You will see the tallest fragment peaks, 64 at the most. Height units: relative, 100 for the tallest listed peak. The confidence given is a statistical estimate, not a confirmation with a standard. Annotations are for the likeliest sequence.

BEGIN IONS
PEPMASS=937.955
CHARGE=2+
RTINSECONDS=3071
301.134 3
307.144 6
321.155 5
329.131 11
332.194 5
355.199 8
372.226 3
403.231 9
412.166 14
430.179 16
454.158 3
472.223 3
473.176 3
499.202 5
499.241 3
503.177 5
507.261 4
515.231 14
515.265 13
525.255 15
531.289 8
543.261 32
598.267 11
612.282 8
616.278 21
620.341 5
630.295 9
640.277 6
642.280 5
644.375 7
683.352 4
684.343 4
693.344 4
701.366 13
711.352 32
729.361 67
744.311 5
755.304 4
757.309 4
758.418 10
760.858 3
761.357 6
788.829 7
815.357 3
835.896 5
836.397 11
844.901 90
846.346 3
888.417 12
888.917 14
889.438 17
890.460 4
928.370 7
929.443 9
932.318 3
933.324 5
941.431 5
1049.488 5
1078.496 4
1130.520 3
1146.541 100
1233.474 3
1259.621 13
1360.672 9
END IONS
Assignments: {"y3 +GQK": 332.194, "y9": 1049.488, "y10 +P": 1146.541, "y11 +L": 1259.621, "y12 +T": 1360.672, "y13^2 +C(cam)": 760.858, "y15^2 +PA": 844.901, "y16^2 +S": 888.417, "b4": 355.199, "b5 +C(cam)": 515.231, "b6 +T": 616.278, "b7 +L": 729.361, "y15-H2O^2": 835.896, "b6-H2O": 598.267, "b7-H2O": 711.352, "a7": 701.366, "parent-NH3^2": 929.443, "int(PAC(cam))": 329.131, "int(PAC(cam)T)": 430.179, "int(C(cam)TLP)": 472.223, "int(PAC(cam)TL)": 543.261, "y16^2 M+1": 888.917}
Possible identities: {"VSPAC(cam)TLPC(pam)MNLQGGQK": 0.60, "something else": 0.40}
Precursor neutral mass: 1873.895 Da

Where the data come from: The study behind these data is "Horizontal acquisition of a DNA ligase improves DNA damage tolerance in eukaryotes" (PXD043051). The analysed material came from Adineta vaga. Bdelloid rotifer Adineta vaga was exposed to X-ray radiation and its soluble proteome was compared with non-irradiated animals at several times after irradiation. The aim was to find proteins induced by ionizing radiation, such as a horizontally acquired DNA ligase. Conditions of this sample: material: whole animal soluble protein extract. enzyme=trypsin. The peptides were measured on timsTOF Pro.